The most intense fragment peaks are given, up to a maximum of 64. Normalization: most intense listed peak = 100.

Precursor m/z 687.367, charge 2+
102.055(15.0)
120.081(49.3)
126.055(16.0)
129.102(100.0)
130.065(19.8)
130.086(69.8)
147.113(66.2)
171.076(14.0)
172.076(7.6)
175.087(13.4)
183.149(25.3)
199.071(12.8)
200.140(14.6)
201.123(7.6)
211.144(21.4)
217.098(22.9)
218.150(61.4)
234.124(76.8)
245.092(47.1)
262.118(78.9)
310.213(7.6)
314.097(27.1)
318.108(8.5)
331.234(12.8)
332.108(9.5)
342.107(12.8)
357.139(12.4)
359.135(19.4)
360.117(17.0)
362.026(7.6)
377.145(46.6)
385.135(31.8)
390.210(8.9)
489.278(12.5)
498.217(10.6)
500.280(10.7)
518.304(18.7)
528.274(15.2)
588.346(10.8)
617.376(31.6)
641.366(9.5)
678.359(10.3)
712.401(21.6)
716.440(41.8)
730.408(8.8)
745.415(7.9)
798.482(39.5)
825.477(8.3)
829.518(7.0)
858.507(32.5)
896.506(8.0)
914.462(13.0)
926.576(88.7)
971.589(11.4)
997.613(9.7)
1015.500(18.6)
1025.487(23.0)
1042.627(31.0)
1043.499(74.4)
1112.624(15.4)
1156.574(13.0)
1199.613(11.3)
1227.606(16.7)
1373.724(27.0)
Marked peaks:
102.055  a1+
129.102  y1-H2O+
130.086  y1-NH3+
147.113  y1+
199.071  b2-H2O+
200.140  y2-H2O+
201.123  y2-NH3+
218.150  y2+
314.097  b3-H2O+
331.234  y3+
332.108  b3+
385.135  b4-H2O+
498.217  b5-H2O+
528.274  int LREE
678.359  precursor-H2O++
745.415  y6+
858.507  y7+
914.462  b8+
971.589  y8+
1015.500  a9+
1025.487  b9-H2O+
1042.627  y9+
1043.499  b9+
1156.574  b10+
1227.606  b11+
1373.724  precursor+
Leading candidate: ESDAILREEIAK
Estimated probability: 0.99
Elemental formula: C58H100N16O22
Backbone bonds with an ion: 8 of 11
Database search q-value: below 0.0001
Organism: Priestia megaterium
Neutral mass: 1372.719 Da
Order not fixed by the main ion series: E1-D3, R7-E8
Probably mixed in: NFDAPIVVTNRK/2 at m/z 687.38, with b2+ 262.118, b3+ 377.145, y4+ 518.304, y5+ 617.376, y6+ 716.440, y8+ 926.576, y9+ 997.613

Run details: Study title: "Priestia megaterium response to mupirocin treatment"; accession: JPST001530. Species of origin: Priestia megaterium NBRC 15308 = ATCC 14581. The study examines the expression of two isoleucyl-tRNA synthetase genes (ileS1, constitutive; ileS2, stress-induced and conferring mupirocin resistance) in Priestia megaterium. Cells were grown under control conditions and with mupirocin, and their proteomes were analysed. Sample details: strain: NBRC 15308 (ATCC 14581). Protein cleavage by trypsin. Spectrometer: Q Exactive.